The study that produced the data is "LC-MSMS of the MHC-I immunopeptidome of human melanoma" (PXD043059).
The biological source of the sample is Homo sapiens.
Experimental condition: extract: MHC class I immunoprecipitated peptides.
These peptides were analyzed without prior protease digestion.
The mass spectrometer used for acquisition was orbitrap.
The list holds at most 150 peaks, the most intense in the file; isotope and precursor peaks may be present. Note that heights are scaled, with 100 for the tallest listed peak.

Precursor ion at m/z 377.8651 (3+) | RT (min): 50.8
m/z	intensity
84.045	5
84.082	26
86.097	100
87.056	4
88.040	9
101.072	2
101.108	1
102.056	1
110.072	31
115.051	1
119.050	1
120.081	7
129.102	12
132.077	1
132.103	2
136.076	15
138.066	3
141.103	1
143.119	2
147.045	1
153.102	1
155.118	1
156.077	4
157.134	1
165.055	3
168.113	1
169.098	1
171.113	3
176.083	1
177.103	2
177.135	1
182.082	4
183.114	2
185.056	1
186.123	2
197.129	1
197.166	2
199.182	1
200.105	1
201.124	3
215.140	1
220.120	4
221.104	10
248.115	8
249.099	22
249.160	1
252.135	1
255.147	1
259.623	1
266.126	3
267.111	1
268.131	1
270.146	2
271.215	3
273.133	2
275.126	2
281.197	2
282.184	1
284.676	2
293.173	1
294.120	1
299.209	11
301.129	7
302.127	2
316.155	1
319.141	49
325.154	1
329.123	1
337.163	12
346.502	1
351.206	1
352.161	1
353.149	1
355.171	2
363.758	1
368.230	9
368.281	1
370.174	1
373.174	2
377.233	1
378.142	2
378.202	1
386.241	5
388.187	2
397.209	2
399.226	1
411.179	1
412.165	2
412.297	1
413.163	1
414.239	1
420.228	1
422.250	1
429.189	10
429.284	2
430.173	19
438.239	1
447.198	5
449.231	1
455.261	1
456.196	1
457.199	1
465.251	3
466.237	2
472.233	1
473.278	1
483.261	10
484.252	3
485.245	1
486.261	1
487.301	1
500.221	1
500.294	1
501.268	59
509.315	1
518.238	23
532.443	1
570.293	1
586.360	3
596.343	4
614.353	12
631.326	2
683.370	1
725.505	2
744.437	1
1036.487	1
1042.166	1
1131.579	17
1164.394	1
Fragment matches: Imm-Q-NH3 = 84.045, Imm-K-NH3 = 84.082, Imm-L/I = 86.097, Imm-D = 88.040, Imm-Q = 101.072, a1 = 101.108, Imm-H = 110.072, Imm-Y = 136.076, b3-H2O^2 = 141.103, int(GI-CO) = 143.119, b2-H2O = 168.113, b2-NH3 = 169.098, int(GI) = 171.113, y1 = 182.082, int(IS-H2O) = 183.114, b2 = 186.123, int(AQ) = 200.105, int(IS) = 201.124, y4^2 = 259.623, int(QH) = 266.126, a3 = 271.215, b3-H2O = 281.197, b3-NH3 = 282.184, b3 = 299.209, y2-H2O = 301.129, y2 = 319.141, int(AQH) = 337.163, b4-H2O = 368.230, int(GISD) = 373.174, b4 = 386.241, y3-H2O = 429.189, y3-NH3 = 430.173, y3 = 447.198, b5-H2O = 483.261, b5 = 501.268, y4 = 518.238, a6 = 586.360, b6-H2O = 596.343, b6 = 614.353, y5 = 631.326, p = 1131.579
Ranked matches: {"KGISDLAQHY": "confident, 99%"}
Modifications: none | Elemental formula: C50H78N14O16 | Calculated monoisotopic mass: 1130.5720 Da | Error: +1.3 ppm | From protein: T-complex protein 1 subunit gamma (CCT3, P49368) | Protein's organism: Homo sapiens